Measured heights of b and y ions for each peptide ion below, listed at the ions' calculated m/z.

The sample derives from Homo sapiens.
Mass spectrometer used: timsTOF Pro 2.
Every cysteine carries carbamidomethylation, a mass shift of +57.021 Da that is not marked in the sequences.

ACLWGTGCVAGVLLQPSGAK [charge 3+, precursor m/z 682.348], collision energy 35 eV
232.075=46 (b(2))
275.171=39 (y(3))
345.159=22 (b(3))
459.256=35 (y(5))
531.238=26 (b(4))
587.315=28 (y(6))
588.260=29 (b(5))
700.399=28 (y(7))
813.483=100 (y(8))
850.943=21 (y(17)^2)
906.360=16 (b(8))
912.551=12 (y(9))
969.573=22 (y(10))
1005.428=3 (b(9))
1040.610=28 (y(11))
1133.487=36 (b(11))
1345.639=33 (b(13))

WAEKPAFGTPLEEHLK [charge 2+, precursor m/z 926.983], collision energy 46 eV
258.124=62 (b(2))
260.197=81 (y(2))
387.166=76 (b(3))
515.261=62 (b(4))
612.314=98 (b(5))
683.351=100 (b(6))
865.478=54 (y(7))
966.525=32 (y(8))
1023.547=66 (y(9))
1338.705=57 (y(12))

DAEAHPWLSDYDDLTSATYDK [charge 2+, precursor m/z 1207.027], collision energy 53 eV
387.151=92 (b(4))
425.203=58 (y(3))
524.210=100 (b(5))
526.251=78 (y(4))
597.288=81 (y(5))
684.320=71 (y(6))
898.452=17 (y(8))
1007.458=45 (b(9))
1013.479=17 (y(9))
1122.485=49 (b(10))
1128.505=49 (y(10))
1291.569=55 (y(11))
1606.712=48 (y(14))

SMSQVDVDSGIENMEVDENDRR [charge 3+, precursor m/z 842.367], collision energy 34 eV
434.170=40 (b(4))
452.218=90 (y(7)^2)
533.239=57 (b(5))
703.802=47 (y(11)^2)
747.334=49 (b(7))
788.855=49 (y(13)^2)
832.371=100 (y(14)^2)
889.884=49 (y(15)^2)
939.418=62 (y(16)^2)
996.932=58 (y(17)^2)
1046.466=65 (y(18)^2)
1110.495=12 (y(19)^2)
1154.011=45 (y(20)^2)

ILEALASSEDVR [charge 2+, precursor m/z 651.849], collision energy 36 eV
227.175=20 (b(2))
356.218=72 (b(3))
389.214=28 (y(3))
427.255=21 (b(4))
540.339=73 (b(5))
605.289=32 (y(5))
692.321=33 (y(6))
763.358=100 (y(7))
876.442=25 (y(8))
947.479=41 (y(9))
1076.522=28 (y(10))

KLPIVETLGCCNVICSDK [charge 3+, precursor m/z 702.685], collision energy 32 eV
339.239=83 (b(3))
349.172=87 (y(3))
391.245=100 (b(7)^2)
452.323=27 (b(4))
476.297=91 (b(9)^2)
509.202=57 (y(4))
551.392=43 (b(5))
556.313=12 (b(10)^2)
578.233=56 (y(9)^2)
622.286=71 (y(5))
663.286=88 (y(11)^2)
680.434=45 (b(6))
721.355=83 (y(6))
742.884=65 (b(13)^2)
781.482=41 (b(7))
835.398=61 (y(7))
894.566=65 (b(8))
932.934=35 (y(16)^2)
951.587=41 (b(9))
995.428=43 (y(8))
1111.618=42 (b(10))
1212.481=96 (y(10))
1325.565=23 (y(11))

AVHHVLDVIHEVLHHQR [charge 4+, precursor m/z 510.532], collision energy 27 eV
303.178=38 (y(2))
308.172=5 (b(3))
386.709=53 (b(7)^2)
440.236=77 (y(3))
445.231=50 (b(4))
459.749=92 (y(7)^2)
528.278=70 (y(8)^2)
544.299=56 (b(5))
561.314=69 (b(10)^2)
577.295=40 (y(4))
584.820=100 (y(9)^2)
625.836=67 (b(11)^2)
634.355=34 (y(10)^2)
657.383=57 (b(6))
690.379=48 (y(5))
731.912=64 (b(13)^2)
748.410=84 (y(12)^2)
772.410=64 (b(7))
789.448=77 (y(6))
797.944=29 (y(13)^2)
866.474=23 (y(14)^2)
871.478=41 (b(8))
918.490=75 (y(7))
1168.633=27 (y(9))
1267.702=55 (y(10))